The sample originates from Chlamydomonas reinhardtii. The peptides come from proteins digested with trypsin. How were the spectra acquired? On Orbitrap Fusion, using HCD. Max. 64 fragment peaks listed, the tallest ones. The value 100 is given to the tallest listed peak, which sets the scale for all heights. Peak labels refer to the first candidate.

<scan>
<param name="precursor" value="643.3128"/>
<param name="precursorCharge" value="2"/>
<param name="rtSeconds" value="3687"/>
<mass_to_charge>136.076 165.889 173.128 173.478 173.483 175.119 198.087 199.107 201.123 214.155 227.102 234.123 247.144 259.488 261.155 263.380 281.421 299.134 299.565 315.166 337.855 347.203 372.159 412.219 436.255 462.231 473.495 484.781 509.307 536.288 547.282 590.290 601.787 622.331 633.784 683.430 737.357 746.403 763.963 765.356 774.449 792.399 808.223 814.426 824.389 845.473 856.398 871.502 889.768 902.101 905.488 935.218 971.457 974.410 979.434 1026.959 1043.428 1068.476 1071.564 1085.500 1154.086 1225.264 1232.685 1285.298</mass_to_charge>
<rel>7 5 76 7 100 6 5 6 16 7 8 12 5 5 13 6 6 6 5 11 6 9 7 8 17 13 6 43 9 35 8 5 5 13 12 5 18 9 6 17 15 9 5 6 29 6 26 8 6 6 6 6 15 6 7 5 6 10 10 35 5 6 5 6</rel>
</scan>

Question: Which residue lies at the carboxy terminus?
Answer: Lysine, i.e. K.

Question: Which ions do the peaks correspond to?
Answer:
| m/z | ion |
|---|---|
| 173.128 | a2 |
| 201.123 | b2 |
| 261.155 | y2 |
| 315.166 | b3 |
| 462.231 | b4 |
| 590.290 | y5 |
| 737.357 | y6 |
| 824.389 | b7 |
| 971.457 | y8 |
| 1068.476 | y9-NH3 |
| 1085.500 | y9 |

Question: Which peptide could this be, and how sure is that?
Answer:
1) TVNFSFQNSNK: firm, 99%